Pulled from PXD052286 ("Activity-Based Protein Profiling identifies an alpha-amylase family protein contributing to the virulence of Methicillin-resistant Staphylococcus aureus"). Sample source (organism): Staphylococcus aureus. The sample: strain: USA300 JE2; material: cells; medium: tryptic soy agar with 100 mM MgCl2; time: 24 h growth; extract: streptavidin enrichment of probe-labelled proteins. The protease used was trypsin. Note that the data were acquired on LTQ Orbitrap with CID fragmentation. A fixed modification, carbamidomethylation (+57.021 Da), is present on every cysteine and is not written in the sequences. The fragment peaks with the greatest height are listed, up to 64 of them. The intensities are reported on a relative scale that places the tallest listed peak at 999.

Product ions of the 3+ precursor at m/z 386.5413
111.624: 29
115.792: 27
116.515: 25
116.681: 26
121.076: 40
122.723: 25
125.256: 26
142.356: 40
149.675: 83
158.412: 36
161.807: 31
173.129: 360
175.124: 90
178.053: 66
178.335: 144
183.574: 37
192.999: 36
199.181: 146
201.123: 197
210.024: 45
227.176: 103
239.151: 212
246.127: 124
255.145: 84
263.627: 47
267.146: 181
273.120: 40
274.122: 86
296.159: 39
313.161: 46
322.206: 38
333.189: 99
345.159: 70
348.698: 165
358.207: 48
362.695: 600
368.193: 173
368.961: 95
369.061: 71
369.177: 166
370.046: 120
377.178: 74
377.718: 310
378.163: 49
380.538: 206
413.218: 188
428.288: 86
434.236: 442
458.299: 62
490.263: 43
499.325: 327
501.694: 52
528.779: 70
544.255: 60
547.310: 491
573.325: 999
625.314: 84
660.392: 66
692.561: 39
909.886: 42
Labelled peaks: 333.189 (y3 +GTR) | 434.236 (y4 +T) | 263.627 (b5²⁺) | 625.314 (b6 +V) | 313.161 (b6²⁺) | 362.695 (b7²⁺ +V) | 413.218 (b8²⁺ +T) | 380.538 (p-H2O³⁺)
Possible identities:
1. HGIAM[+15.9949]VVTGTR	0.80
2. anything else	0.20